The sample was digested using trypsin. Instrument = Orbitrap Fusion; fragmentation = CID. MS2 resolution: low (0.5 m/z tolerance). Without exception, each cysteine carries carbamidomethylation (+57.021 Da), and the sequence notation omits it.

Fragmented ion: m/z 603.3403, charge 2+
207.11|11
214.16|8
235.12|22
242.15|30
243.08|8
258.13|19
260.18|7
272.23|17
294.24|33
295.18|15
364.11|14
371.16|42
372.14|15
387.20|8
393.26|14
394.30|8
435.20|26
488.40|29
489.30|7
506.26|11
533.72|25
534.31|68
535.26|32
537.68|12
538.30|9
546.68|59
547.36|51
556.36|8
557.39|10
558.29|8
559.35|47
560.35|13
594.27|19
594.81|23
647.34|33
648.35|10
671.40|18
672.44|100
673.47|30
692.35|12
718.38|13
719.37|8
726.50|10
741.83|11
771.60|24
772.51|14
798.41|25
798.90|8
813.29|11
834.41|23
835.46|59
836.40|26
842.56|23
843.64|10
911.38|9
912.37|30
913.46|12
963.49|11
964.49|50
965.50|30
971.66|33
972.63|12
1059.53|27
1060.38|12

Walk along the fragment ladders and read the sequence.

Precursor: m/z 603.3403; charge: 2+; neutral mass: 1204.666 Da.

In the y series, reading runs from the C-terminus and begins at water plus a proton (19.018):
y2 260.18: +241.16 = a gap (could be K/Q + L/I, in either order)
y4 488.40: +228.22 = a gap (could be D + L/I, or E + V, or M + P, or N + N, in either order)
y5 559.35: +70.95 = A
y6 672.44: +113.09 = L/I
y7 771.60: +99.16 = V
y8 842.56: +70.96 = A
y9 971.66: +129.10 = E
The last y ion falls 234.01 short of MH+, which corresponds to a gap (could be A + Y, or F + S, or H + P, or M(+15.99) + S, in either order)

b series from the N-terminal end, starting value H+ (1.007):
b2 235.12: +234.11 = a gap (could be A + Y, or F + S, or H + P, or M(+15.99) + S, in either order)
b3 364.11: +128.99 = E
b4 435.20: +71.09 = A
b5 534.31: +99.11 = V
b6 647.34: +113.03 = L/I
b7 718.38: +71.04 = A
b ion 1059.53: +341.15 = a gap (residues unknown)
Interval from the last b ion to the full peptide (MH+ less H2O): 128.13 = K/Q

Given the precursor mass, the b ion at 1059.53 and the y ion at 260.18 break bonds that are 113.03 apart: L/I

These singly charged ions give only part of the sequence: [234.11 Da]EAVLA[228.22 Da]L(K/Q). Each L may be isoleucine.

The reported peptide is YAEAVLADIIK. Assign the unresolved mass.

YA weighs 234.100, for the gap of 234.11.
DI weighs 228.111, for the gap of 228.22.
Calculated mass 1204.670 Da; observed 1204.666 Da.

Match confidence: confident
Identified fragments: 207.11 is a2, 235.12 is b2, 242.15 is y2-H2O, 260.18 is y2, 364.11 is b3, 435.20 is b4, 488.40 is y4, 489.30 is y4 M+1, 506.26 is a5, 534.31 is b5, 535.26 is b5 M+1, 559.35 is y5, 560.35 is y5 M+1, 594.27 is p-H2O++, 647.34 is b6, 648.35 is b6 M+1, 672.44 is y6, 673.47 is y6 M+1, 718.38 is b7, 771.60 is y7, 772.51 is y7 M+1, 842.56 is y8, 843.64 is y8 M+1, 971.66 is y9, 972.63 is y9 M+1, 1059.53 is b10, 1060.38 is b10 M+1